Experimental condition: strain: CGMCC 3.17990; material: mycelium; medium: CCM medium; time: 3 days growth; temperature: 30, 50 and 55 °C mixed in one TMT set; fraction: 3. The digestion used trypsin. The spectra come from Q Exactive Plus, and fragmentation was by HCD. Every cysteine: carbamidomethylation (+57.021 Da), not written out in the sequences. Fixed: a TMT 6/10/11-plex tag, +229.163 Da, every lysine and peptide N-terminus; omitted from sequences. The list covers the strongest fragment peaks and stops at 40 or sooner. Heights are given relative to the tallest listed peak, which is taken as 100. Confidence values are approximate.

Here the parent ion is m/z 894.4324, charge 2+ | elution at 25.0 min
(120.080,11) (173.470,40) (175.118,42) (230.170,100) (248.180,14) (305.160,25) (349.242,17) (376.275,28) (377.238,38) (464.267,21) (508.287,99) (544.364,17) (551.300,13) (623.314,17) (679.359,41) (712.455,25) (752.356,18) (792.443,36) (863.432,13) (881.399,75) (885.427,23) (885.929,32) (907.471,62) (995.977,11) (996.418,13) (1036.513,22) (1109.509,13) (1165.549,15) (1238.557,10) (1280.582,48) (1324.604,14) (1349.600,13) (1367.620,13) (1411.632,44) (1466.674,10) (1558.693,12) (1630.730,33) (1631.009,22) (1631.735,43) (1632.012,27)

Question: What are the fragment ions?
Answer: 120.080 is imm F, 175.118 is y1, 230.170 is cleaved tag, 305.160 is y2-17, 349.242 is a1, 377.238 is b1, 464.267 is b2, 508.287 is y4, 551.300 is b3, 623.314 is y5, 679.359 is b4, 752.356 is y6, 792.443 is b5, 881.399 is y7, 885.427 is precursor-18(2+), 885.929 is precursor-17(2+), 907.471 is b6, 996.418 is y8, 1036.513 is b7, 1109.509 is y9, 1165.549 is b8, 1280.582 is b9, 1324.604 is y11, 1349.600 is b10-18, 1367.620 is b10, 1411.632 is y12, 1466.674 is b11

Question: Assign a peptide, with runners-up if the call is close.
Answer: FSSQIDEEDSVFR
Confidence: high